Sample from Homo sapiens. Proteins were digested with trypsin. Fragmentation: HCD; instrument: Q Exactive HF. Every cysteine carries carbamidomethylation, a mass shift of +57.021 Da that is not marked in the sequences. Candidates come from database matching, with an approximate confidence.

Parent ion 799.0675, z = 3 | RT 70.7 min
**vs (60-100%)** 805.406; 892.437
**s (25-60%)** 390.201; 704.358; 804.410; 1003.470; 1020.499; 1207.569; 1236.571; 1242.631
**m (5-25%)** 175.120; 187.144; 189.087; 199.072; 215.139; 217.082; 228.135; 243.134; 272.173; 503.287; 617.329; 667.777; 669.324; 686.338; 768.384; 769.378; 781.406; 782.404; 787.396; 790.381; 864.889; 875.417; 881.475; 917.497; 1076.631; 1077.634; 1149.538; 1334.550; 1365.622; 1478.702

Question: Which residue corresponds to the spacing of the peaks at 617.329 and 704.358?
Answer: They sit 87.029 apart, and that matches serine (S) (residue mass 87.032).

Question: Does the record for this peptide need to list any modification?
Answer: No modifications to list.

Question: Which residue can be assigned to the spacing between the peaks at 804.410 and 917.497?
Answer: Peak-to-peak difference 113.087; matches leucine or isoleucine (L/I), residue mass 113.084.

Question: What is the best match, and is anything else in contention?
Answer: VSTTTSNLLLESEQSTSNLNEK (very strong)

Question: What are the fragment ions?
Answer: y3 +NEK = 390.201, y4 +L = 503.287, y5 +N = 617.329, y6 +S = 704.358, y7 +T = 805.406, y8 +S = 892.437, y9 +Q = 1020.499, y10 +E = 1149.538, y11 +S = 1236.571, y12 +E = 1365.622, y13 +L = 1478.702, b8 = 804.410, b9 +L = 917.497, y6-H2O = 686.338, y8-NH3 = 875.417, y9-NH3 = 1003.470, b8-NH3 = 787.396, internal-ST = 189.087, internal-ES-H2O = 199.072, internal-LE-CO = 215.139, internal-ES = 217.082, internal-NL = 228.135, internal-LE = 243.134

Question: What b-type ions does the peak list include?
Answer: b8 and b9.

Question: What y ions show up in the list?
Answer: y3, y4, y5, y6, y7, y8, y9, y10, y11, y12 and y13.

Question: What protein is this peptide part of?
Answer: Double-strand-break repair protein rad21 homolog (RAD21, O60216), residues 184 to 205.

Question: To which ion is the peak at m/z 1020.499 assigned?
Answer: The ion y9 gives the peak at m/z 1020.499; it corresponds to the last 9 residues (QSTSNLNEK), charge 1+.